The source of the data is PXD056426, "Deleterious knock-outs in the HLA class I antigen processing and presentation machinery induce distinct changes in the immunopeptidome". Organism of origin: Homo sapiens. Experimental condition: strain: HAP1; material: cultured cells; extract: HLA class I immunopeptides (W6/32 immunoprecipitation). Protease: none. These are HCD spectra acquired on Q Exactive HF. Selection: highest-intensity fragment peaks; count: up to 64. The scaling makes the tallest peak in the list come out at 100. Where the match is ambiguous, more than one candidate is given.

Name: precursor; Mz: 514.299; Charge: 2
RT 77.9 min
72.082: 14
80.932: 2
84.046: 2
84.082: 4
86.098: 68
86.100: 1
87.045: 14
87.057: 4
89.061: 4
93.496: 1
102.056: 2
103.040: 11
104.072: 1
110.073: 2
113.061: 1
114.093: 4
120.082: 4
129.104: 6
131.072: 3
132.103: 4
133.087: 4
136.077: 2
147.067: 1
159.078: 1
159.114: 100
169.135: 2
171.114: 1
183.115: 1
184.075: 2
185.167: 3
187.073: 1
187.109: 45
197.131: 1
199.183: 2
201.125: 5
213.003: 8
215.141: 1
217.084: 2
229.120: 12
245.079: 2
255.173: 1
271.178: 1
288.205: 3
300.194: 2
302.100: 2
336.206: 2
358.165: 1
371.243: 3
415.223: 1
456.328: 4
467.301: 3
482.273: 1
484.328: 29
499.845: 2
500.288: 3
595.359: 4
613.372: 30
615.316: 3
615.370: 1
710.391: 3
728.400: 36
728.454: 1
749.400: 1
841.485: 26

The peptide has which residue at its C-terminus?
It is leucine or isoleucine (L/I).

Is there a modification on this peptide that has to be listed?
No, none to report.

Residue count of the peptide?
It has 9 residues.

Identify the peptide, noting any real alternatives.
SVIDEPVRL 0.99

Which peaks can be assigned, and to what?
132.103 [y1]; 288.205 [y2]; 484.328 [y4]; 613.372 [y5]; 728.400 [y6]; 841.485 [y7]; 187.109 [b2]; 300.194 [b3]; 415.223 [b4]; 114.093 [y1-H2O]; 271.178 [y2-NH3]; 467.301 [y4-NH3]; 595.359 [y5-H2O]; 710.391 [y6-H2O]; 159.114 [a2]; 169.135 [internal PV-CO]; 197.131 [internal PV]; 201.125 [internal ID-CO]; 217.084 [internal DE-CO]; 229.120 [internal ID]; 245.079 [internal DE]; 358.165 [internal IDE]; 482.273 [internal EPVR]; 72.082 [immonium V]; 84.046 [immonium E-H2O]; 86.098 [immonium L/I]; 102.056 [immonium E]

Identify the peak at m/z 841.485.
m/z 841.485 corresponds to y7, i.e. the last 7 residues (IDEPVRL), charge 1+.

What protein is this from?
Proliferation marker protein Ki-67 (MKI67, P46013), residues 74 to 82.

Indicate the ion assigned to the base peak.
Identity of m/z 159.114: a2 - the first 2 residues (SV), charge 1+, minus CO.